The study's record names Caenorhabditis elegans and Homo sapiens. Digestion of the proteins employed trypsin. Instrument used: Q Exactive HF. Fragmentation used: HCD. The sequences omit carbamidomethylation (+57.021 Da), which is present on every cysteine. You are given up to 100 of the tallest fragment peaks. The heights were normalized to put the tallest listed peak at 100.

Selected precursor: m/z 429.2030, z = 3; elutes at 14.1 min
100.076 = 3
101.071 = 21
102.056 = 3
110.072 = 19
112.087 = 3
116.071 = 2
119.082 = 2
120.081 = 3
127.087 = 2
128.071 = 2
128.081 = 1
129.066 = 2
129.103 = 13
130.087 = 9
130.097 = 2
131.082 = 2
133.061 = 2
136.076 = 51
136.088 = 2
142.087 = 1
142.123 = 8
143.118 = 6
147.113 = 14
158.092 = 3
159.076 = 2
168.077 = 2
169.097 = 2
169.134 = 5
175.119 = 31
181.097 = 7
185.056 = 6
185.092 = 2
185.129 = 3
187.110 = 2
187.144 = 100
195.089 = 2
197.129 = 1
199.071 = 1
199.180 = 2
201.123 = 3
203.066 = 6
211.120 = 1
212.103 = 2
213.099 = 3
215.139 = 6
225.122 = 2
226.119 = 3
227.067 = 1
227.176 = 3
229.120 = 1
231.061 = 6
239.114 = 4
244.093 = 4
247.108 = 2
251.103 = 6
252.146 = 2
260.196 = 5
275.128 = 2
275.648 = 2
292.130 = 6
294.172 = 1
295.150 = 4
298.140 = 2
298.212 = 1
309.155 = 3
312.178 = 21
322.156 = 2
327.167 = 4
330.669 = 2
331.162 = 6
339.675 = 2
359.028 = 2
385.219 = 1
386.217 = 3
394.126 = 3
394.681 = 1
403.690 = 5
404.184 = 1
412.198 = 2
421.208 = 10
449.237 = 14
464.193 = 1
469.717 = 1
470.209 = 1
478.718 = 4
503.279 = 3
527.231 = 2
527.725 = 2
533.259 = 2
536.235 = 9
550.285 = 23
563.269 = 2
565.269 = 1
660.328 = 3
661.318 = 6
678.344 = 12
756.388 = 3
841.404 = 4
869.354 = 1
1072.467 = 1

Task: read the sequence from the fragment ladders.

The precursor's neutral mass is 1284.587 Da, given m/z 429.2030 and charge 3+.

y ladder from the C-terminus, baseline water + proton = 19.018:
y1 175.119: +156.101 = R
y2 312.178: +137.059 = H
y3 449.237: +137.059 = H
y4 550.285: +101.048 = T
y5 678.344: +128.059 = Q
y6 841.404: +163.060 = Y
The last y ion falls 444.19 short of MH+, which corresponds to unidentified residues

From these steps alone: [444.19 Da]YQTHHR.

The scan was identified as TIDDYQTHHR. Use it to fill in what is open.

The gap of 444.19 is TIDD, calculated 444.186.
The whole peptide comes to 1284.585 Da, against 1284.587 measured.

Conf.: 99%
Assignments:
- imm Q, 101.071
- imm H, 110.072
- imm R-NH3, 112.087
- imm Y, 136.076
- y1-NH3, 158.092
- y1, 175.119
- a2, 187.144
- b2-H2O, 197.129
- internal-ID-CO, 201.123
- internal-DD-CO, 203.066
- internal-TH-CO, 211.120
- b2, 215.139
- y3++, 225.122
- internal-ID, 229.120
- internal-DD, 231.061
- internal-TH, 239.114
- internal-HH, 275.128
- y4++, 275.648
- internal-YQ, 292.130
- y2-NH3, 295.150
- y2, 312.178
- y5-H2O++, 330.669
- y5-NH3++, 331.162
- y5++, 339.675
- internal-DDY, 394.126
- y6-H2O++, 412.198
- y6++, 421.208
- y3, 449.237
- y7-H2O++, 469.717
- y7-NH3++, 470.209
- y7++, 478.718
- y8-H2O++, 527.231
- y8-NH3++, 527.725
- y4-NH3, 533.259
- y8++, 536.235
- y4, 550.285
- y5-H2O, 660.328
- y5-NH3, 661.318
- y5, 678.344
- y6, 841.404